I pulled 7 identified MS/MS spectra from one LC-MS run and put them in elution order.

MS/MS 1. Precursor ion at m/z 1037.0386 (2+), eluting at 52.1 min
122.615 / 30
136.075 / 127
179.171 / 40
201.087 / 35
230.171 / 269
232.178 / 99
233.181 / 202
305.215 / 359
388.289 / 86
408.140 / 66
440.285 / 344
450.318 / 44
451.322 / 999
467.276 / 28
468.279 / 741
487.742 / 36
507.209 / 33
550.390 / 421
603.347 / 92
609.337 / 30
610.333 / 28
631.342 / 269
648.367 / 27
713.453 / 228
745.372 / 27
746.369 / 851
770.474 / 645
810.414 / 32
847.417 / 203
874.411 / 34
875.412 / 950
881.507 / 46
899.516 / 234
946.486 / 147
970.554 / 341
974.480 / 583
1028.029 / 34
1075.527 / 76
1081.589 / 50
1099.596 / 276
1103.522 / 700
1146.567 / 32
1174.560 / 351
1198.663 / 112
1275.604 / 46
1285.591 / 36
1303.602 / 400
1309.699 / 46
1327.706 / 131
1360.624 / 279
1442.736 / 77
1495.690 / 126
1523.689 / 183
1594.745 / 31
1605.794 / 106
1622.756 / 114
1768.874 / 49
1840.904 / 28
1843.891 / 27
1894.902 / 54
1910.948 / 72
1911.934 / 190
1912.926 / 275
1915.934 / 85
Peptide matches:
#1 [TMTpro]-YYDEVEAEGYVK[TMTpro] 99%
Molecular formula: C83[13C]14H143N15[15N]4O30
Theoretical neutral mass: 2072.0599 Da
Precursor error: +1.3 ppm
Explained intensity: 86%
Backbone bonds with an ion: 11 of 11
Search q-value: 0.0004
Order not shown by the fragments: none
Fragment matches:
m/z 136.08: imm. Y
m/z 201.09: int(EA)
m/z 305.22: cleaved tag
m/z 408.14: int(YDE)
m/z 440.29: a1
m/z 451.32: y1
m/z 468.28: b1
m/z 507.21: int(YDEV)
m/z 550.39: y2
m/z 603.35: a2
m/z 631.34: b2
m/z 713.45: y3
m/z 746.37: b3
m/z 770.47: y4
m/z 847.42: a4
m/z 875.41: b4
m/z 881.51: y5-H2O
m/z 899.52: y5
m/z 946.49: a5
m/z 970.55: y6
m/z 974.48: b5
m/z 1028.03: precursor-H2O++
m/z 1075.53: a6
m/z 1081.59: y7-H2O
m/z 1099.60: y7
m/z 1103.52: b6
m/z 1146.57: a7
m/z 1174.56: b7
m/z 1198.66: y8
m/z 1275.60: a8
m/z 1285.59: b8-H2O
m/z 1303.60: b8
m/z 1309.70: y9-H2O
m/z 1327.71: y9
m/z 1360.62: b9
m/z 1442.74: y10
m/z 1495.69: a10
m/z 1523.69: b10
m/z 1605.79: y11
m/z 1622.76: b11

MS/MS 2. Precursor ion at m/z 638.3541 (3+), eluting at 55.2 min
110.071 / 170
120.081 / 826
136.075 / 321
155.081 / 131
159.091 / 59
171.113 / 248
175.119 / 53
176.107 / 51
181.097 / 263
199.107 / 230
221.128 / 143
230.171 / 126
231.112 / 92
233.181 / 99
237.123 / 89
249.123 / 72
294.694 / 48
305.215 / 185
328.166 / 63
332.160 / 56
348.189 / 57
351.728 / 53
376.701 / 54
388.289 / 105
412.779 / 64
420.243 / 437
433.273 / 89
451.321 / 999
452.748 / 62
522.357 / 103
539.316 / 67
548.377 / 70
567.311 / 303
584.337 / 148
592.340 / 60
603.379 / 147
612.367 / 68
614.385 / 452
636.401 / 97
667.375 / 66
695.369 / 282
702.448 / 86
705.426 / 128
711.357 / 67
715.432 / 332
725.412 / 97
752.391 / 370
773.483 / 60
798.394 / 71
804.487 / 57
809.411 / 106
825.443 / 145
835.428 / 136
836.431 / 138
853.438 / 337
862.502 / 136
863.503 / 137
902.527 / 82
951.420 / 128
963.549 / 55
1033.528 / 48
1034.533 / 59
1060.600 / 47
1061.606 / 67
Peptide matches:
#1 [TMTpro]-DFQGTPTFTYK[TMTpro] 90%
Molecular formula: C77[13C]14H135N15[15N]4O25
Theoretical neutral mass: 1912.0228 Da
Precursor error: +9.2 ppm
Explained intensity: 69%
Backbone bonds with an ion: 10 of 10
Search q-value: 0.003
Order not shown by the fragments: none
Fragment matches:
m/z 120.08: imm. F
m/z 136.08: imm. Y
m/z 171.11: int(TP-CO)
m/z 181.10: int(TP-H2O)
m/z 199.11: int(TP)
m/z 221.13: int(TF-CO)
m/z 231.11: int(TF-H2O)
m/z 249.12: int(TF)
m/z 305.22: cleaved tag
m/z 420.24: b1
m/z 451.32: y1
m/z 539.32: a2
m/z 567.31: b2
m/z 614.39: y2
m/z 667.38: a3
m/z 695.37: b3
m/z 715.43: y3
m/z 752.39: b4
m/z 825.44: a5
m/z 835.43: b5-H2O
m/z 836.43: b5-H2O isotope
m/z 853.44: b5
m/z 862.50: y4
m/z 863.50: y4 isotope
m/z 963.55: y5
m/z 1033.53: b7-H2O
m/z 1034.53: b7-H2O isotope
m/z 1060.60: y6
Probably mixed in: [TMTpro]-VAQVAEITYGQK[TMTpro] [z=3] - b3 603.38, y3 636.40, b4 702.45, b5 773.48, b6 902.53

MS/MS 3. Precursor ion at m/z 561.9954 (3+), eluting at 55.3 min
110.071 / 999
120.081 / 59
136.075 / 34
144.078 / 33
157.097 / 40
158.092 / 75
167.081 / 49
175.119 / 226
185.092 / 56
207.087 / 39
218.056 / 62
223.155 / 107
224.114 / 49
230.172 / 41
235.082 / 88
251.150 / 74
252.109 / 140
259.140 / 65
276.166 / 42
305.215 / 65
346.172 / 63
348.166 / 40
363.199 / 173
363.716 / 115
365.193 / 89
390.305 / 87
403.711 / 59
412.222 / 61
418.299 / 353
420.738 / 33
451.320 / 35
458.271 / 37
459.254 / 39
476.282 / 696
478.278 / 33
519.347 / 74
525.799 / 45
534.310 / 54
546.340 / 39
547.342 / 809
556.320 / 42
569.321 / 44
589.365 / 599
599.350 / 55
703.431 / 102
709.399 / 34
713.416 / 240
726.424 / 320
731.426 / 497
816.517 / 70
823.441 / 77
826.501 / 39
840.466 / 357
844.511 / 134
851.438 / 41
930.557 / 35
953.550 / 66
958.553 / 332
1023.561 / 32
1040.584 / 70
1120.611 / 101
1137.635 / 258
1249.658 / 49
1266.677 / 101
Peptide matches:
#1 [TMTpro]-IEPSINHILSTR 99%
Molecular formula: C68[13C]7H127N19[15N]2O22
Theoretical neutral mass: 1682.9640 Da
Precursor error: +0.2 ppm
Explained intensity: 92%
Backbone bonds with an ion: 11 of 11
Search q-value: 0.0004
Order not shown by the fragments: none
Fragment matches:
m/z 110.07: imm. H
m/z 157.10: int(PS-CO)
m/z 158.09: y1-NH3
m/z 167.08: int(PS-H2O)
m/z 175.12: y1
m/z 185.09: int(PS)
m/z 223.16: int(HI-CO)
m/z 224.11: int(NH-CO)
m/z 251.15: int(HI)
m/z 252.11: int(NH)
m/z 259.14: y2-NH3
m/z 276.17: y2
m/z 305.22: cleaved tag
m/z 346.17: y3-NH3
m/z 363.20: y3
m/z 363.72: y6++
m/z 365.19: int(INH)
m/z 390.31: a1
m/z 412.22: y7-NH3++
m/z 418.30: b1
m/z 420.74: y7++
m/z 458.27: y4-H2O
m/z 459.25: y4-NH3
m/z 476.28: y4
m/z 478.28: int(INHI)
m/z 519.35: a2
m/z 547.34: b2
m/z 556.32: precursor-NH3+++
m/z 569.32: y10++
m/z 589.37: y5
m/z 703.43: a4
m/z 709.40: y6-NH3
m/z 713.42: b4-H2O
m/z 726.42: y6
m/z 731.43: b4
m/z 816.52: a5
m/z 823.44: y7-NH3
m/z 826.50: b5-H2O
m/z 840.47: y7
m/z 844.51: b5
m/z 930.56: a6
m/z 953.55: y8
m/z 958.55: b6
m/z 1023.56: y9-NH3
m/z 1040.58: y9
m/z 1120.61: y10-NH3
m/z 1137.64: y10
m/z 1249.66: y11-NH3
m/z 1266.68: y11

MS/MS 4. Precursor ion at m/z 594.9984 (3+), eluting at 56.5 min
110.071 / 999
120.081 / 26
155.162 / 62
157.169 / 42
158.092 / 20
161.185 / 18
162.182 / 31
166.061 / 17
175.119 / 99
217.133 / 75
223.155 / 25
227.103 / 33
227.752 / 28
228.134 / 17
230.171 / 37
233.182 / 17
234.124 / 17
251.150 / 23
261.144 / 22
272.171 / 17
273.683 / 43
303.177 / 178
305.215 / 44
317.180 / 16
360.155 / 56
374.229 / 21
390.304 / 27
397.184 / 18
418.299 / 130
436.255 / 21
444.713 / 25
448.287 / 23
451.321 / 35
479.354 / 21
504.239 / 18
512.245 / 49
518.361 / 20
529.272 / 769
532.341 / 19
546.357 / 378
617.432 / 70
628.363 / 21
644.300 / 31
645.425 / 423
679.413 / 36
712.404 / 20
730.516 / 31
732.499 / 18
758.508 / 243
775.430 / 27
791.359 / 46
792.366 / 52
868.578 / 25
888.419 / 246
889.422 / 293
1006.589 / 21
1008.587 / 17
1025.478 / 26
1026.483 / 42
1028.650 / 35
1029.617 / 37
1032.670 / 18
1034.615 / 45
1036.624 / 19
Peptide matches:
#1 [TMTpro]-LQVLHPFDPEQR 99%
Molecular formula: C75[13C]7H128N20[15N]2O22
Theoretical neutral mass: 1781.9749 Da
Precursor error: -0.9 ppm
Explained intensity: 76%
Backbone bonds with an ion: 10 of 11
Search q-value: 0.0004
Order not shown by the fragments: P9-E10
Fragment matches:
m/z 110.07: imm. H
m/z 120.08: imm. F
m/z 158.09: y1-NH3
m/z 175.12: y1
m/z 223.16: int(LH-CO)
m/z 227.10: int(PE)
m/z 228.13: int(QV)
m/z 251.15: int(LH)
m/z 303.18: y2
m/z 305.22: cleaved tag
m/z 360.16: int(PFD)
m/z 390.30: a1
m/z 418.30: b1
m/z 444.71: y7++
m/z 448.29: b5++
m/z 504.24: y8-H2O++
m/z 512.25: y4-NH3
m/z 518.36: a2
m/z 529.27: y4
m/z 546.36: b2
m/z 617.43: a3
m/z 644.30: y5
m/z 645.43: b3
m/z 730.52: a4
m/z 758.51: b4
m/z 791.36: y6
m/z 888.42: y7
m/z 1025.48: y8

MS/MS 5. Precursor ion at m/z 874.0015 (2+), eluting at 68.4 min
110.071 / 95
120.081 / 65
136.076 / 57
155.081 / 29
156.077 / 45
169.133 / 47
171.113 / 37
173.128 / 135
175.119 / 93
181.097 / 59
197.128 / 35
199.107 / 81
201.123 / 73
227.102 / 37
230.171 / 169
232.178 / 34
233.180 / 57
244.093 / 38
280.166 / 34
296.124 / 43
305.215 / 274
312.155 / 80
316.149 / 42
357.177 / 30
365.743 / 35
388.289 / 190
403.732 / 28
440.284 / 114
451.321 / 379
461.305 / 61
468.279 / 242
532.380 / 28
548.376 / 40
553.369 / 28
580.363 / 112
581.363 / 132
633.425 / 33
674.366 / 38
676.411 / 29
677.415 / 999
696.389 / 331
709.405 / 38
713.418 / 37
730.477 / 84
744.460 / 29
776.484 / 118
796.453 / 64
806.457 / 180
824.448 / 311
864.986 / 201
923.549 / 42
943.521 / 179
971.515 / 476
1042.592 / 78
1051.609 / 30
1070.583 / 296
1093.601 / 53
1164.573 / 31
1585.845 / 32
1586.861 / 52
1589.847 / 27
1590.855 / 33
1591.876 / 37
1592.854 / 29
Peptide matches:
#1 [TMTpro]-YLDQFVPEK[TMTpro] 99%
Molecular formula: C70[13C]14H129N13[15N]4O22
Theoretical neutral mass: 1745.9849 Da
Precursor error: +2.0 ppm
Explained intensity: 69%
Backbone bonds with an ion: 8 of 8
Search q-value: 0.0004
Order not shown by the fragments: none
Fragment matches:
m/z 120.08: imm. F
m/z 136.08: imm. Y
m/z 169.13: int(VP-CO)
m/z 197.13: int(VP)
m/z 199.11: int(PE-CO)
m/z 227.10: int(PE)
m/z 244.09: int(DQ)
m/z 305.22: cleaved tag
m/z 357.18: int(LDQ)
m/z 440.28: a1
m/z 451.32: y1
m/z 468.28: b1
m/z 553.37: a2
m/z 580.36: y2
m/z 581.36: b2
m/z 677.42: y3
m/z 696.39: b3
m/z 776.48: y4
m/z 796.45: a4
m/z 824.45: b4
m/z 864.99: precursor-H2O++
m/z 923.55: y5
m/z 943.52: a5
m/z 971.52: b5
m/z 1042.59: a6
m/z 1051.61: y6
m/z 1070.58: b6

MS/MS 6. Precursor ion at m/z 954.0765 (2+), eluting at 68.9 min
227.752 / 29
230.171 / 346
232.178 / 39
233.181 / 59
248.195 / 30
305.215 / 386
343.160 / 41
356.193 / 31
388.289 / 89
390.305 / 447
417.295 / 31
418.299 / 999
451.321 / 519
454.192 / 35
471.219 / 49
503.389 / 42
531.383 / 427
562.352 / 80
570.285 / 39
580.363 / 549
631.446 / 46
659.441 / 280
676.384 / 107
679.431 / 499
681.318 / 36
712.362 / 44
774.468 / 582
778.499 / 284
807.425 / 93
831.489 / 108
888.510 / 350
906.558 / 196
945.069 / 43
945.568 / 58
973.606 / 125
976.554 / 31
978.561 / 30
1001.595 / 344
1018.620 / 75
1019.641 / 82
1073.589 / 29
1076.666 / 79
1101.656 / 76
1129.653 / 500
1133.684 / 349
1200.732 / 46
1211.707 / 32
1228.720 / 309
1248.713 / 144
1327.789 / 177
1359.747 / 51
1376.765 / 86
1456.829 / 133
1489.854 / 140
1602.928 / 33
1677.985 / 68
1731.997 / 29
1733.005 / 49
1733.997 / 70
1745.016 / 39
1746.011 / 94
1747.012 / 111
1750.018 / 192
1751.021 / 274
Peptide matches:
#1 [TMTpro]-ILQDGGLQVVEK[TMTpro] 99%
Molecular formula: C73[13C]14H149N17[15N]4O25
Theoretical neutral mass: 1906.1385 Da
Precursor error: -0.0 ppm
Explained intensity: 80%
Backbone bonds with an ion: 11 of 11
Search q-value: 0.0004
Order not shown by the fragments: none
Fragment matches:
m/z 305.22: cleaved tag
m/z 343.16: int(DGGL)
m/z 356.19: int(GGLQ)
m/z 390.31: a1
m/z 418.30: b1
m/z 451.32: y1
m/z 503.39: a2
m/z 531.38: b2
m/z 562.35: y2-H2O
m/z 580.36: y2
m/z 631.45: a3
m/z 659.44: b3
m/z 679.43: y3
m/z 774.47: b4
m/z 778.50: y4
m/z 831.49: b5
m/z 888.51: b6
m/z 906.56: y5
m/z 945.07: precursor-H2O++
m/z 945.57: precursor-NH3++
m/z 973.61: a7
m/z 1001.60: b7
m/z 1019.64: y6
m/z 1076.67: y7
m/z 1101.66: a8
m/z 1129.65: b8
m/z 1133.68: y8
m/z 1200.73: a9
m/z 1228.72: b9
m/z 1248.71: y9
m/z 1327.79: b10
m/z 1359.75: y10-NH3
m/z 1376.77: y10
m/z 1456.83: b11
m/z 1489.85: y11

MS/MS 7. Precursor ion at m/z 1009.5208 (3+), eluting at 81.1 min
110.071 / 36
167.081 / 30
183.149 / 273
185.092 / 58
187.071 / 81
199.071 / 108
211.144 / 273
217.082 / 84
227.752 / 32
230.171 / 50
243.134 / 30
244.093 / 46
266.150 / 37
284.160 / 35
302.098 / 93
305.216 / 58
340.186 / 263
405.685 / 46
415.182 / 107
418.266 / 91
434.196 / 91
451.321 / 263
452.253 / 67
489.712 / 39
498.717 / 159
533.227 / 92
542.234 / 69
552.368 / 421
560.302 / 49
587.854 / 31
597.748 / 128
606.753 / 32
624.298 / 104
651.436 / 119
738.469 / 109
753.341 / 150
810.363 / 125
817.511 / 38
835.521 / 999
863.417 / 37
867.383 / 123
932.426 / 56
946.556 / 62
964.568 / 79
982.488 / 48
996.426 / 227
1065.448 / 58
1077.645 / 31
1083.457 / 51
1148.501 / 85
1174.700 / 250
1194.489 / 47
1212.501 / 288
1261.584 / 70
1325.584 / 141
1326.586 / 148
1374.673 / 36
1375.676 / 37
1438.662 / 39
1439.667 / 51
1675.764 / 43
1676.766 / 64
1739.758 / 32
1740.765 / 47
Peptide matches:
#1 [TMTpro]-M[Oxidation]GDEGGESELLGEDLPLEPSVTK[TMTpro] 99%
Molecular formula: C117[13C]14H214N26[15N]4O48S
Theoretical neutral mass: 3025.5299 Da
Precursor error: +3.5 ppm
Explained intensity: 88%
Backbone bonds with an ion: 19 of 22
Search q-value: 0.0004
Order not shown by the fragments: G2-D3, G12-D14
Fragment matches:
m/z 167.08: int(PS-H2O)
m/z 183.15: int(LP-CO)
m/z 185.09: int(PS)
m/z 187.07: int(EG)
m/z 199.07: int(ES-H2O)
m/z 211.14: int(LP)
m/z 217.08: int(ES)
m/z 243.13: int(EL)
m/z 244.09: int(EGG)
m/z 266.15: int(PSV-H2O)
m/z 284.16: int(PSV)
m/z 302.10: int(GDE)
m/z 305.22: cleaved tag
m/z 340.19: int(PLE)
m/z 415.18: int(LGED)
m/z 418.27: y5++
m/z 451.32: y1
m/z 452.25: b1
m/z 552.37: y2
m/z 560.30: b3-CH4SO
m/z 587.85: y8++
m/z 624.30: b3
m/z 651.44: y3
m/z 738.47: y4
m/z 753.34: b4
m/z 810.36: b5
m/z 817.51: y5-H2O
m/z 835.52: y5
m/z 867.38: b6
m/z 932.43: b7-CH4SO
m/z 946.56: y6-H2O
m/z 964.57: y6
m/z 996.43: b7
m/z 1065.45: b8-H2O
m/z 1077.65: y7
m/z 1083.46: b8
m/z 1148.50: b9-CH4SO
m/z 1174.70: y8
m/z 1194.49: b9-H2O
m/z 1212.50: b9
m/z 1261.58: b10-CH4SO
m/z 1325.58: b10
m/z 1326.59: b10 isotope
m/z 1374.67: b11-CH4SO
m/z 1375.68: b11-CH4SO isotope
m/z 1438.66: b11
m/z 1439.67: b11 isotope
m/z 1675.76: b14-CH4SO
m/z 1676.77: b14-CH4SO isotope
m/z 1739.76: b14
m/z 1740.77: b14 isotope

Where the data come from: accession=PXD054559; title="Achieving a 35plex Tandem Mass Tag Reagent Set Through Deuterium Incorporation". Species sampled: Homo sapiens. The sample: material: cells. Digestion protease: trypsin. The data were collected using HCD fragmentation.